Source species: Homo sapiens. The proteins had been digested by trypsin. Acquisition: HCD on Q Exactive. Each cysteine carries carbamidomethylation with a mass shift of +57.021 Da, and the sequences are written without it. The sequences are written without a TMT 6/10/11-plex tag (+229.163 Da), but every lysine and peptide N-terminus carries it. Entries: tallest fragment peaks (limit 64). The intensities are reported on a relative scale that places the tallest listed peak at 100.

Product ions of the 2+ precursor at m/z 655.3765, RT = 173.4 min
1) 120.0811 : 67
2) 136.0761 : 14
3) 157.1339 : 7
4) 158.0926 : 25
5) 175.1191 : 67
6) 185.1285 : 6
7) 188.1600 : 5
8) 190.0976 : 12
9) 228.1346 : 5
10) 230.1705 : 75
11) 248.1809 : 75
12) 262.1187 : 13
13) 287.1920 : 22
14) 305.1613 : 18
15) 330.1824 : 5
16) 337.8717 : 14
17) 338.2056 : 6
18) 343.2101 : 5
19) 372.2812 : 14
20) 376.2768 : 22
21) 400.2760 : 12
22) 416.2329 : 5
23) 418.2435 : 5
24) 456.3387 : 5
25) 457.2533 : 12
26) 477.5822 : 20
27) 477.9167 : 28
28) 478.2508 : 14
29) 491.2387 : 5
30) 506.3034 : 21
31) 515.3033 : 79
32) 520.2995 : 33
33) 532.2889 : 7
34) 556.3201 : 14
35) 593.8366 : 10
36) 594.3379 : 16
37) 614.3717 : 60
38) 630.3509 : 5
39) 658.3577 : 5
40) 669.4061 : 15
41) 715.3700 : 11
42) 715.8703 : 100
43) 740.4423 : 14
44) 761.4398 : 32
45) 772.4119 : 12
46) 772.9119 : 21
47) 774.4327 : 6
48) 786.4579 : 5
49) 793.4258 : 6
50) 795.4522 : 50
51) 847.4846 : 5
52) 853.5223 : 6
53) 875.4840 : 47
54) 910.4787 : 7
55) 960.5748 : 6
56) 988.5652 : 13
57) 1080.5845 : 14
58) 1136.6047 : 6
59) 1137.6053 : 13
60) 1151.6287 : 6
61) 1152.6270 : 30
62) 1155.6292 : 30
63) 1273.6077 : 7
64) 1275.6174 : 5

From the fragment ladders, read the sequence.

The neutral mass of the precursor (m/z 655.3765, 2+) is 1308.738 Da.

From a start of water plus a proton (19.018), the y ions read from the C-terminal end:
y1 175.1191: +156.1013 = R
y 795.4522: +620.3331 = a gap that this step does not resolve
y 910.4787: +115.0265 = D
Between the last y ion and the whole peptide (MH+): 399.27 = a gap that may be A + V, or G + L/I, after taking off the terminal +229.16 (this step gives no order)

From the N-terminus, the b series, with one proton (1.007) as its origin:
b1 287.1920: +286.1847 = G with the terminal +229.16
b2 400.2760: +113.0840 = L/I
b3 515.3033: +115.0273 = D
b4 614.3717: +99.0684 = V
b5 761.4398: +147.0681 = F
b6 875.4840: +114.0442 = N
b7 988.5652: +113.0812 = L/I
The last b ion falls 303.17 short of MH+ minus water, which corresponds to a gap that may be F + R (this step gives no order)

The complement of y 175.1191 lies 147.07 from b 988.5652: F

The matching peptide is GIDVFNLFR; 1308.739 Da is its calculated mass. The masses do not tell L from I, so that choice is not read from the ladders.

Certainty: 99%
Annotated peaks: 120.0811 immonium F, 158.0926 y1-NH3, 175.1191 y1, 228.1346 internal NL, 230.1705 tag ion, 262.1187 internal FN, 287.1920 b1, 305.1613 y2-NH3, 372.2812 a2, 400.2760 b2, 418.2435 y3-NH3, 515.3033 b3, 532.2889 y4-NH3, 614.3717 b4, 761.4398 b5, 795.4522 y6, 847.4846 a6, 875.4840 b6, 910.4787 y7, 960.5748 a7, 988.5652 b7